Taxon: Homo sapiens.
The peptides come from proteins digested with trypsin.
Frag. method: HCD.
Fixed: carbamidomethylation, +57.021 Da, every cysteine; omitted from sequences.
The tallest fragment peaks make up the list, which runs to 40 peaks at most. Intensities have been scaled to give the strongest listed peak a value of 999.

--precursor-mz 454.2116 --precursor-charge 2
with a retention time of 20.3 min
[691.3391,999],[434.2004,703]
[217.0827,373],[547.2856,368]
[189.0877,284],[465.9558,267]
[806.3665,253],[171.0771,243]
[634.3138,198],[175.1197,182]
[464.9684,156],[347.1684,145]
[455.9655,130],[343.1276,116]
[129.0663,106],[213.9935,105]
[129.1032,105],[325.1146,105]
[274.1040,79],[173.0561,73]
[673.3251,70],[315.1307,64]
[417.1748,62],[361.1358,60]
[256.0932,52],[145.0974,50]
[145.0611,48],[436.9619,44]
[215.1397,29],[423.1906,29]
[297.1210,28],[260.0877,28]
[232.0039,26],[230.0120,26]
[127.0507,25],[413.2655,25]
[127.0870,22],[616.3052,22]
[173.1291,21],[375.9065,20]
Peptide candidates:
* TDGSISGDR, 0.99
Calculated monoisotopic mass: 906.4043 Da; Mass error: +4.8 ppm; Explained intensity: 72%; Bond coverage: 7 of 8; Residues the ladder does not order: G7-D8
Interpreted peaks:
[691.3391,999] "y7",[434.2004,703] "y4"
[217.0827,373] "b2",[547.2856,368] "y5"
[189.0877,284] "a2",[465.9558,267] "unknown"
[806.3665,253] "y8",[171.0771,243] "unknown"
[634.3138,198] "y6",[175.1197,182] "y1"
[464.9684,156] "unknown",[347.1684,145] "y3"
[455.9655,130] "unknown",[343.1276,116] "b4-H2O"
[129.0663,106] "unknown",[213.9935,105] "unknown"
[129.1032,105] "unknown",[325.1146,105] "unknown"
[274.1040,79] "b3",[173.0561,73] "internal DG"
[673.3251,70] "y7-H2O",[315.1307,64] "unknown"
[417.1748,62] "y4-NH3",[361.1358,60] "b4"
[256.0932,52] "b3-H2O",[145.0974,50] "unknown"
[145.0611,48] "internal GS",[436.9619,44] "unknown"
[215.1397,29] "unknown",[423.1906,29] "unknown"
[297.1210,28] "unknown",[260.0877,28] "internal DGS"
[232.0039,26] "unknown",[230.0120,26] "unknown"
[127.0507,25] "internal GS-H2O",[413.2655,25] "unknown"
[127.0870,22] "unknown",[616.3052,22] "y6-H2O"
[173.1291,21] "unknown",[375.9065,20] "unknown"